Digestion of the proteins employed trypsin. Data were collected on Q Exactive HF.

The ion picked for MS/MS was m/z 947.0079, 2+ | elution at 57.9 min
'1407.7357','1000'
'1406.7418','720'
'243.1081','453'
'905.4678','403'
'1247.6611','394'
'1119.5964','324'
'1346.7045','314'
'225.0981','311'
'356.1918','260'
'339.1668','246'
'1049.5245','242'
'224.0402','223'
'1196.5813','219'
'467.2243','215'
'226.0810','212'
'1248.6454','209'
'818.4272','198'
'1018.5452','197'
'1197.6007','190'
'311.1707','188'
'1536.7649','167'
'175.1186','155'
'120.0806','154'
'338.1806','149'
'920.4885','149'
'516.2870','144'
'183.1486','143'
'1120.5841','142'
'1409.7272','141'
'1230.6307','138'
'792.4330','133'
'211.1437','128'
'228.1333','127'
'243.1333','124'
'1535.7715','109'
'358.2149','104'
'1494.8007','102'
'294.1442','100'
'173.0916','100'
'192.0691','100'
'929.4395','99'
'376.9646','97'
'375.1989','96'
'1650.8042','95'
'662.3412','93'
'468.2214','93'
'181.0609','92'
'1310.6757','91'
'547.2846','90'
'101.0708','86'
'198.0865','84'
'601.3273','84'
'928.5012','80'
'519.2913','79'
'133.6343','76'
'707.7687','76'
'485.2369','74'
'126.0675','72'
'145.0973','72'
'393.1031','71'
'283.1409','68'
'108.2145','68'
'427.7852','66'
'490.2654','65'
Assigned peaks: 175.1186 is y1 +R, 490.2654 is y4 +EVS, 662.3412 is y6 +AT, 818.4272 is y8 +GV, 905.4678 is y9 +S, 1018.5452 is y10 +L, 1119.5964 is y11 +T, 1247.6611 is y12 +Q, 1346.7045 is y13 +V, 173.0916 is b2 +TA, 547.2846 is b5 +LNF, 1230.6307 is y12-NH3, 145.0973 is a2, 519.2913 is a5, 228.1333 is internal GVA, 375.1989 is internal LNF, 101.0708 is imm(Q), 120.0806 is imm(F)
Rank 1: TALNFVQTLSGVATEVSR (confidence 0.99)
Modifications: none
Molecular formula: C82H137N23O28
Calculated monoisotopic mass: 1892.0003 Da
Precursor error: +0.5 ppm
Share of listed intensity explained: 28%
Observed mass: 1892.001 Da
Order not shown by the fragments: T1-A2, L3-F5, G11-V12, A13-T14, E15-S17